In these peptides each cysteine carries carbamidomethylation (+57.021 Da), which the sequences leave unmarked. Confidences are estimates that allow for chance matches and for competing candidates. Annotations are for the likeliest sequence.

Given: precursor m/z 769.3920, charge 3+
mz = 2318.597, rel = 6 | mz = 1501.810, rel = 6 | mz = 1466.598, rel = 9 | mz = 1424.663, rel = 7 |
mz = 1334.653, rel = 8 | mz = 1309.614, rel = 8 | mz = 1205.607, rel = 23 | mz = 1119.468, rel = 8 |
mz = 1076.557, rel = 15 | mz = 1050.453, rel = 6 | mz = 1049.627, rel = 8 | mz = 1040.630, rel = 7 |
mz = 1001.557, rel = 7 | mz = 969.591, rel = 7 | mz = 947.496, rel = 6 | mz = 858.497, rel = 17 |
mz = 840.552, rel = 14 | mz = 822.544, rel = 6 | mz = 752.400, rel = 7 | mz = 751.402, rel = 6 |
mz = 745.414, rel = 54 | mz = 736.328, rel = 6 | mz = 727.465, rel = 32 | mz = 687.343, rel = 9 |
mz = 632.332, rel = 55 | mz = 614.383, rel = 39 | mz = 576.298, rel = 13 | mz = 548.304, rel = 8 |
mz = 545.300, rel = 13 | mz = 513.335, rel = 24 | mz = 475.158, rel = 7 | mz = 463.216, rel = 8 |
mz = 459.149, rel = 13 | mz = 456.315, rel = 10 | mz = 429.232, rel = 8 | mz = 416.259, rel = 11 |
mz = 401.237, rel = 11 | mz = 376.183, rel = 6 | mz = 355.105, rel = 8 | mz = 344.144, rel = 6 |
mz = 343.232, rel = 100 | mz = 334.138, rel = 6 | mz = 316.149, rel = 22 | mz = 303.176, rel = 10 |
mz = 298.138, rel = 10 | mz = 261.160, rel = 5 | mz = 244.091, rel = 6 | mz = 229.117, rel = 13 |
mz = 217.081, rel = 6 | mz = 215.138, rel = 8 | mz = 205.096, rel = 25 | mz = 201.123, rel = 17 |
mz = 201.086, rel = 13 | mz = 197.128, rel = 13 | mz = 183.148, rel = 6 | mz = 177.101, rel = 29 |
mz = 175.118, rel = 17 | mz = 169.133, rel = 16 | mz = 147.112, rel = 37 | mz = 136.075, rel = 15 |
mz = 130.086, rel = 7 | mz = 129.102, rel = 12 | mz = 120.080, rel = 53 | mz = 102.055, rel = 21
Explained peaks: 147.112 y1, 343.232 y3, 456.315 y4, 513.335 y5, 614.383 y6, 727.465 y7, 840.552 y8, 969.591 y9, 1040.630 y10, 201.123 b2, 316.149 b3, 429.232 b4, 576.298 b5, 736.328 b6, 1050.453 b9, 1466.598 b13, 129.102 y1-H2O, 130.086 y1-NH3, 822.544 y8-H2O, 298.138 b3-H2O, 1119.468 b10-H2O, 401.237 a4, 548.304 a5, 169.133 int. PV-CO, 197.128 int. PV, 201.086 int. EA, 215.138 int. LT, 217.081 int. ES, 229.117 int. DI, 244.091 int. NE, 261.160 int. IF, 376.183 int. DIF, 463.216 int. SDIF, 475.158 int. CANE, 102.055 imm. E, 120.080 imm. F
Rank 1: LSDIFCANESEAELLTGIPVK
Confidence: near certain
Formula: C101H164N24O35S
Theoretical neutral mass: 2305.1512 Da
Precursor error: +1.3 ppm
Bonds covered: 15 of 20
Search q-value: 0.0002
From protein: Ribokinase (LOC116291087, A0A6P8HC99)
Position in protein: 184-204

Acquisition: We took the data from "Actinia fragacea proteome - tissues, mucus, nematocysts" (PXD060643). Sample origin: Actinia fragacea. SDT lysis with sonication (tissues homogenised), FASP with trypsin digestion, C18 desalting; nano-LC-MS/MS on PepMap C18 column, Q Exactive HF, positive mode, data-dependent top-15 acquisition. Experimental condition: extract: SDT buffer protein extract, trypsin digest. The proteins had been digested by trypsin. The mass spectrometer used for acquisition was Q Exactive HF.